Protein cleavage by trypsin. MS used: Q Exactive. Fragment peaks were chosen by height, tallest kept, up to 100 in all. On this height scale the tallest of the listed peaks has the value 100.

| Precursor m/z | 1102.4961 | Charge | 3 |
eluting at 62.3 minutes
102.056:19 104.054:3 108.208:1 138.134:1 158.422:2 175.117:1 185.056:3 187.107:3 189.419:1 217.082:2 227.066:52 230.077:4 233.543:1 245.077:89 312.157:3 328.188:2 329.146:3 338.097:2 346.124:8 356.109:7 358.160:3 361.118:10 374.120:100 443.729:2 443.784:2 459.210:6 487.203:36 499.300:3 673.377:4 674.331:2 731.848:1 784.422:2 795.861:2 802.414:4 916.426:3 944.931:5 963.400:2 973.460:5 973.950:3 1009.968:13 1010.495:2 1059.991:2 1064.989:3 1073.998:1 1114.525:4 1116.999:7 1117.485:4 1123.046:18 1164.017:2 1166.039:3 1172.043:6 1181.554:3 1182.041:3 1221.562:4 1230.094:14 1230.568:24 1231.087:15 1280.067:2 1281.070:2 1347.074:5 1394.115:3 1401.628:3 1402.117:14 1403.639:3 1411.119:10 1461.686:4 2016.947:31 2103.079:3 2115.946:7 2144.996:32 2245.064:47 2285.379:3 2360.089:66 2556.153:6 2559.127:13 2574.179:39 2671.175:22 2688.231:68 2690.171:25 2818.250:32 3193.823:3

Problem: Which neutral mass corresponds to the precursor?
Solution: 3304.466 Da, i.e. (m/z − 1.00728) × 3.

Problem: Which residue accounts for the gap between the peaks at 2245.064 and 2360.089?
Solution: Between the peaks lies a gap of 115.025, matching aspartate (D), for which the residue mass is 115.027.

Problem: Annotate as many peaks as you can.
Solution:
y7 673.377
y8 +E 802.414
y12^2+ 674.331
y13 +N 1461.686
y14^2+ +E 795.861
y17^2+ +NIQ 973.460
y18 +A 2016.947
y20 +VE 2245.064
y20^2+ 1123.046
y21 +D 2360.089
y22^2+ +V 1230.094
y23 +D 2574.179
y24 +N 2688.231
b2 +[+42.0106]-SD 245.077
b3 +E 374.120
b4 +I 487.203
y19-NH3^2+ 1064.989
y20-NH3^2+ 1114.525
y21-NH3^2+ 1172.043
y22-NH3^2+ 1221.562
y23-H2O 2556.153
y24-NH3 2671.175
y25-NH3^2+ 1401.628
b2-H2O 227.066
b3-H2O 356.109
a1 102.056
a2 217.082
a3 346.124
a4 459.210
internal-ND 230.077
internal-NDV 329.146
internal-DEI 358.160
internal-MND 361.118
M immonium 104.054

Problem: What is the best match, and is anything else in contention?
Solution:
- [+42.0106]-SDEIMNDVDVEANIQENMREEEQGAGGRK (0.99)

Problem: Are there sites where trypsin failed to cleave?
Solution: Yes; the enzyme missed 2, after R19 and R28.

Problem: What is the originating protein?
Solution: Small ribosomal subunit protein bS18 (rpsR, A0A0B7GW71, Treponema phagedenis), residues 2 to 30.